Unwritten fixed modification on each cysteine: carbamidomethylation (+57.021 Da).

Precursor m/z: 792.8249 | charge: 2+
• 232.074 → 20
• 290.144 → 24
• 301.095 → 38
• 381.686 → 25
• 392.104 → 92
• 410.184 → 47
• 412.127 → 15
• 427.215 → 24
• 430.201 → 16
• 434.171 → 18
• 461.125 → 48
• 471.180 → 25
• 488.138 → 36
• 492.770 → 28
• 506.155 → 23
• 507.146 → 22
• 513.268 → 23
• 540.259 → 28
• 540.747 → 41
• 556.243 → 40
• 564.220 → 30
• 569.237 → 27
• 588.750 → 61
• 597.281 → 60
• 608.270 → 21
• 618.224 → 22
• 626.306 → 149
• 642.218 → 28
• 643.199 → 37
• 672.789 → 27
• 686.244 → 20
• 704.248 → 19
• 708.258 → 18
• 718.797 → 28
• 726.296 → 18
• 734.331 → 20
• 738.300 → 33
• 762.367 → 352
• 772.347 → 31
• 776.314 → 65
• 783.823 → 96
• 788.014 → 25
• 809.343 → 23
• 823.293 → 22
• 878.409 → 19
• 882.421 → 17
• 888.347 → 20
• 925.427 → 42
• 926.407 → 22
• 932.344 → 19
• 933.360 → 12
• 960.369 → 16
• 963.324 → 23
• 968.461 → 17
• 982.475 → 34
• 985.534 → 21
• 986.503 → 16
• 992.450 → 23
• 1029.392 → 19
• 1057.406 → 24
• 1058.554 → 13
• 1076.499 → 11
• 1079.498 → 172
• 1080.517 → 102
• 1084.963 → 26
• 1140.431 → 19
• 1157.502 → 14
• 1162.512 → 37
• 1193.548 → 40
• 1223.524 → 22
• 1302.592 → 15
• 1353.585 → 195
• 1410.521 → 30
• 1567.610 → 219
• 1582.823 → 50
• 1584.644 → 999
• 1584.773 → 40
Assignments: 290.144 = y2 +DR, 762.367 = y6, 381.686 = y6 2+, 925.427 = y7 +Y, 1079.498 = y9 +PG, 540.259 = y9 2+, 1193.548 = y10 +N, 597.281 = y10 2+, 1353.585 = y11 +C, 232.074 = b2 +CA, 392.104 = b3 +C, 506.155 = b4 +N, 823.293 = b7 +PGY, 1057.406 = b9 +HP, 1410.521 = b12 +THD, 410.184 = y3-NH3, 608.270 = y5-NH3, 488.138 = b4-H2O, 642.218 = b6-H2O, 643.199 = b6-NH3, 1140.431 = b10-H2O, 783.823 = precursor-H2O 2+, 1584.644 = precursor
Match: CACNPGYHPTHDR (very strong, 99%)
Molecular formula: C64H93N23O21S2 | Explained intensity: 58% | Bonds covered: 8 of 12 | Source protein: Fibrillin-1 (Fbn1, Q61554) | Residues: 1182-1194 | Species: Mus musculus | Termini: one end was not made by the enzyme | Residues whose order the peaks leave open: C1-A2, P5-G6, H8-P9, T10-H11

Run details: The analysed material came from Mus musculus. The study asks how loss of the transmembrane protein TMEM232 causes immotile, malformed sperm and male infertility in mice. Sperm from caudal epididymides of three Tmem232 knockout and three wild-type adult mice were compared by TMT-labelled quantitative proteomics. Recorded for this sample: material: sperm from caudal epididymis; time: 8 weeks old; multiplexed genotypes: Tmem232 knockout and wild type. Proteolytic enzyme: trypsin. Analysis was carried out on timsTOF Pro. Fragments with a clear isotope pattern were recalculated as singly charged ions.